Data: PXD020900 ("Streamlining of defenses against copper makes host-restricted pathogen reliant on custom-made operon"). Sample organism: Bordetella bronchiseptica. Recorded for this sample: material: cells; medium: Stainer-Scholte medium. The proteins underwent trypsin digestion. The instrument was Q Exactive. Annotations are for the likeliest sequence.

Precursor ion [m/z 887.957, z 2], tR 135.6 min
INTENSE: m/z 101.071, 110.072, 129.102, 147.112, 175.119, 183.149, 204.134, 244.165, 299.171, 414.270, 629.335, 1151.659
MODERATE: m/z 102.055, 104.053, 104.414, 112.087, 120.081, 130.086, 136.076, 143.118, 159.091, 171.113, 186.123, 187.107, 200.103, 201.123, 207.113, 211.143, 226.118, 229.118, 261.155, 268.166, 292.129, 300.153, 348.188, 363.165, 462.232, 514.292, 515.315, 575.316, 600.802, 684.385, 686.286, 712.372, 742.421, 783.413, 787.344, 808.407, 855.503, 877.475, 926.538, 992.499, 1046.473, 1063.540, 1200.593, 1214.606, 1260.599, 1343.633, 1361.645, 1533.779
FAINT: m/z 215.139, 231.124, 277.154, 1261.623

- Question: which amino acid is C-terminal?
  That is lysine (K).

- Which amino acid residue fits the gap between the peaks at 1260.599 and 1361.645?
  Gap: 101.046 | Match: threonine (T) | Residue mass: 101.048

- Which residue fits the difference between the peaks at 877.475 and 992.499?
  It works out to 115.024, which fits asparagine (N) with deamidation (residue mass 115.027).

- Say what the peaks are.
  101.071  Imm-Q
110.072  Imm-H
120.081  Imm-F
129.102  y1-H2O
130.086  y1-NH3
136.076  Imm-Y
143.118  a2
147.112  y1
171.113  b2
183.149  internal-PI-CO
186.123  y2-H2O
187.107  y2-NH3
200.103  internal-AQ
204.134  y2
211.143  internal-PI
268.166  internal-PIG
277.154  internal-YL
292.129  internal-QY
299.171  b3
363.165  internal-AQY
414.270  y4
462.232  b4
515.315  y5
575.316  b5
600.802  y11²⁺
684.385  a6
712.372  b6
783.413  b7
877.475  y8
992.499  y9
1063.540  y10
1200.593  y11
1260.599  b11
1343.633  b12-H2O
1361.645  b12

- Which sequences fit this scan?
  1. VAQYLHAN[Deamidated]SFQTPIGK | very likely

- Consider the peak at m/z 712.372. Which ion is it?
  The ion observed at m/z 712.372 is b6. It represents the first 6 residues (VAQYLH), charge 1+.